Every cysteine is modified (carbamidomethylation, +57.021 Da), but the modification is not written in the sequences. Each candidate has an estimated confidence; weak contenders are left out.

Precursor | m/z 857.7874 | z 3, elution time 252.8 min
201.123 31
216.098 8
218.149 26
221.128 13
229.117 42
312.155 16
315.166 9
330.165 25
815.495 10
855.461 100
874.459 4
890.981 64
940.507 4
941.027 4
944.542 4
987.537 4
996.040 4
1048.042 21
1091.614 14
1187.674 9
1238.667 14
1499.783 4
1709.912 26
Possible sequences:
#1 VETFSQVAPLGGFFFEGALKLDAK, probability 90%
Molecular formula: C122H183N27O34
Monoisotopic mass: 2570.3421 Da
Intensity explained: 88%
Cleavages seen: 11 of 23
Source protein: Glutamate--tRNA ligase (gltX, Q88LF6)
Protein positions: 359-382
Species: Pseudomonas putida
Neutral mass: 2570.340 Da
Fragment matches: 201.123: a2, 216.098: int(SQ), 218.149: y2, 229.117: b2, 312.155: b3-H2O, 315.166: y3-H2O, 330.165: b3, 815.495: y8, 855.461: y16^2+, 890.981: y17^2+, 940.507: y18^2+, 944.542: y9, 996.040: y19-NH3^2+, 1091.614: y10, 1238.667: y11, 1499.783: y14, 1709.912: y16

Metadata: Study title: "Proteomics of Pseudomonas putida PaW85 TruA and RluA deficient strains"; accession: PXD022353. Organism(s): Pseudomonas putida KT2440. Sample details: strain: PaW85 (KT2440 isogenic); material: whole cells; genotype: truA deletion; medium: M9 glucose + casamino acids; time: mid-log phase. Proteolysis was carried out with trypsin. Instrument: LTQ Orbitrap XL.